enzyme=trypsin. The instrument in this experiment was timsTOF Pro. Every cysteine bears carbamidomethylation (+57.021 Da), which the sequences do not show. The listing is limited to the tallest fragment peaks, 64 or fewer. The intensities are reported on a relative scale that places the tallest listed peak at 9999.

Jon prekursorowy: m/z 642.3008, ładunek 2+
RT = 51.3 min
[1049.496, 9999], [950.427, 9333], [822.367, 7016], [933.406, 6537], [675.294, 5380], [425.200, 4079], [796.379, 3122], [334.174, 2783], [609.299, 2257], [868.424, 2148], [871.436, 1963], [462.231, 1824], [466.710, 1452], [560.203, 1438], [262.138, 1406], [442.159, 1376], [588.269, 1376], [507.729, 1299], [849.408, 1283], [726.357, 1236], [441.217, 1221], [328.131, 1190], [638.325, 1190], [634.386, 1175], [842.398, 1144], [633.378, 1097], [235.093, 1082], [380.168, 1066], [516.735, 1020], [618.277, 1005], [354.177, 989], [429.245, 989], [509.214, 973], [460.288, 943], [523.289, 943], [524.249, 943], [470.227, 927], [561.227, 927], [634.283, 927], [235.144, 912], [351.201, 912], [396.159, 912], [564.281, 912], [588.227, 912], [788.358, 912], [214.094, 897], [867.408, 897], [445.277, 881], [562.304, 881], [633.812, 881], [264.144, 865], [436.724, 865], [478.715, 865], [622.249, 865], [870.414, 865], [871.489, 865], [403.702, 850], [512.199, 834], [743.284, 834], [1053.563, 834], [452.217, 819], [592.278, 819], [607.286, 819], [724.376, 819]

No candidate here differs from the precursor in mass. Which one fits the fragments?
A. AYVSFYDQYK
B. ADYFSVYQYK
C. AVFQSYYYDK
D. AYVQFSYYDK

Candidate D, AYVQFSYYDK. Matched b and y ions per candidate: 3 for A, 0 for B, 3 for C and 10 for D.

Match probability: 99%
Ion assignments: 262.14 = y2 +DK, 425.20 = y3 +Y, 588.27 = y4 +Y, 675.29 = y5 +S, 822.37 = y6 +F, 950.43 = y7 +Q, 1049.50 = y8 +V, 334.17 = b3 +AYV, 462.23 = b4 +Q, 609.30 = b5 +F, 933.41 = y7-NH3, 466.71 = y7-H2O++, 516.74 = y8-NH3++, 592.28 = b5-NH3, 442.16 = internal-YYD